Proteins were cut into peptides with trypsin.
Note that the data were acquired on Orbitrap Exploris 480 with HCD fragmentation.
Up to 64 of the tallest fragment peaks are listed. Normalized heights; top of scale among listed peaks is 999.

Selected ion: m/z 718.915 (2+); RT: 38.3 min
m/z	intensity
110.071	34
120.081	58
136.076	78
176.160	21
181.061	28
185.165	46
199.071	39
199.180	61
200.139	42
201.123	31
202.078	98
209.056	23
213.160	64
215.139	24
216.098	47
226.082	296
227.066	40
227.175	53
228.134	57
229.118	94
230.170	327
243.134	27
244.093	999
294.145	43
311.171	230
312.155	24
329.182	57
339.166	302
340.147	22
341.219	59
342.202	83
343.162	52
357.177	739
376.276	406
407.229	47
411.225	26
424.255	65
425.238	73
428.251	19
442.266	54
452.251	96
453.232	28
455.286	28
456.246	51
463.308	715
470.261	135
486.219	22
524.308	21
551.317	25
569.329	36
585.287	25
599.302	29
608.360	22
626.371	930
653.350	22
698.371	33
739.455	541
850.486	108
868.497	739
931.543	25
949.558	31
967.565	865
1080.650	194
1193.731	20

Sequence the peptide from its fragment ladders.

Taking the precursor at m/z 718.915 with its charge of 2+, we get a neutral mass of 1435.815 Da.

Series: y; read from: C-terminus; start: water plus a proton (19.018):
y1 376.276: +357.258 = K(+229.16)
y2 463.308: +87.032 = S
y3 626.371: +163.063 = Y
y4 739.455: +113.084 = L/I
y5 868.497: +129.042 = E
y6 967.565: +99.068 = V
y7 1080.650: +113.085 = L/I
y8 1193.731: +113.081 = L/I
Mass difference, last y ion to MH+: 243.09 = a gap that could be D + Q, or E + N, or G + W

b series, read from the N-terminus, beginning at a proton (1.007):
b2 244.093: +243.086 = a gap that could be D + Q, or E + N, or G + W
b3 357.177: +113.084 = L/I
b4 470.261: +113.084 = L/I
b5 569.329: +99.068 = V
b6 698.371: +129.042 = E

Combined: (243.086 Da)LLVELYSK(tmt). These steps give only the mass of each gap. L is written for L/I.

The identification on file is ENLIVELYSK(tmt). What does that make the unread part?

243.086 = EN (calculated 243.086)
The whole peptide comes to 1435.813 Da, against 1435.815 measured.

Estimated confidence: 99%
Labelled peaks: 244.093 = b2+, 626.371 = y3+, 967.565 = y6+, 868.497 = y5+, 357.177 = b3+, 463.308 = y2+, 739.455 = y4+, 376.276 = y1+, 230.170 = intact tag, 339.166 = b3-H2O+, 226.082 = b2-H2O+, 1080.650 = y7+, 470.261 = b4+, 850.486 = y5-H2O+, 452.251 = b4-H2O+, 229.118 = internal VE, 342.202 = internal IVE, 136.076 = imm(Y), 213.160 = internal IV, 199.180 = internal LI-CO, 341.219 = internal NLI, 228.134 = internal NL, 329.182 = a3+, 442.266 = a4+, 227.175 = internal LI, 216.098 = a2+, 185.165 = internal IV-CO, 200.139 = internal NL-CO, 227.066 = b2-NH3+, 569.329 = b5+, 698.371 = b6+, 949.558 = y6-H2O+, 201.123 = internal VE-CO, 455.286 = internal LIVE, 453.232 = b4-NH3+, 243.134 = internal EL, 551.317 = b5-H2O+, 215.139 = internal EL-CO, 340.147 = b3-NH3+, 608.360 = y3-H2O+, 1193.731 = y8+